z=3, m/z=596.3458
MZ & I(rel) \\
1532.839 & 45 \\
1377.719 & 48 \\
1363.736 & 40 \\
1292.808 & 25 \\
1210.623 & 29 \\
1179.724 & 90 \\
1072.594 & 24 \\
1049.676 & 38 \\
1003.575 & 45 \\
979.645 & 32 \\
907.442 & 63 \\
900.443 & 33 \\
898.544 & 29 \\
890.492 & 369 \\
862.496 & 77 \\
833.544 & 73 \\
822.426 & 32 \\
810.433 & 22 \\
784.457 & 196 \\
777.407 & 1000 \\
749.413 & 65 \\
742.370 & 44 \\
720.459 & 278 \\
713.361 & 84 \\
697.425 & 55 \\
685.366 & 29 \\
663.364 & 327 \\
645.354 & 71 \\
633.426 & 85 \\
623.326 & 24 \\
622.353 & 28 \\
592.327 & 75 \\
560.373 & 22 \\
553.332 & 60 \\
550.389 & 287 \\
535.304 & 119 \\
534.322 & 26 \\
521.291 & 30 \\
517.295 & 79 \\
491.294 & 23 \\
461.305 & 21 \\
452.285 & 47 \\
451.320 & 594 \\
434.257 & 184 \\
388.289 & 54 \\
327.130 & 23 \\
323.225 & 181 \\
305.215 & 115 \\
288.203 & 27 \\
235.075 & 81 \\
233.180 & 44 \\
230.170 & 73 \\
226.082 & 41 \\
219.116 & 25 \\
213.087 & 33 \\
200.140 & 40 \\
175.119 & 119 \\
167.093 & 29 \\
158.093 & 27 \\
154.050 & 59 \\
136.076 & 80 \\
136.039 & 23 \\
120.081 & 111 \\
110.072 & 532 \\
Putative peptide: [+304.2071]-ETQNIISM[+15.9949]VK[+304.2071], probability 99%
Mods: a TMTpro tag on the N-terminus, oxidation on M8 and a TMTpro tag on K10 | Elemental formula: C65[13C]14H137N15[15N]4O24S | Calculated mass: 1786.0156 Da | Share of listed intensity explained: 62% | Cleavages seen: 9 of 9 | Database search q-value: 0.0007 | Measured neutral mass: 1786.016 Da | Order not shown by the fragments: none
Identified fragments:
internal-SM[+15.9949]	235.075
cleaved tag	305.215
b1	434.257
y1	451.320
b2-H2O	517.295
b2	535.304
y2	550.389
y3-CH4SO	633.426
b3-H2O	645.354
b3	663.364
y3	697.425
y4-CH4SO	720.459
a4	749.413
b4	777.407
y4	784.457
y5-CH4SO	833.544
a5	862.496
b5	890.492
b6	1003.575
b7-H2O	1072.594

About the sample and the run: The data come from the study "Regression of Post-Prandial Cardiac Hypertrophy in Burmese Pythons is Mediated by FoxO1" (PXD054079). The sample comes from Python bivittatus. Recorded for this sample: material: heart ventricle tissue; mixed: pooled feeding timepoints (TMT multiplex). Digest: trypsin. Source instrument: Q Exactive HF-X. Fragments with a clear isotope pattern were recalculated as singly charged ions.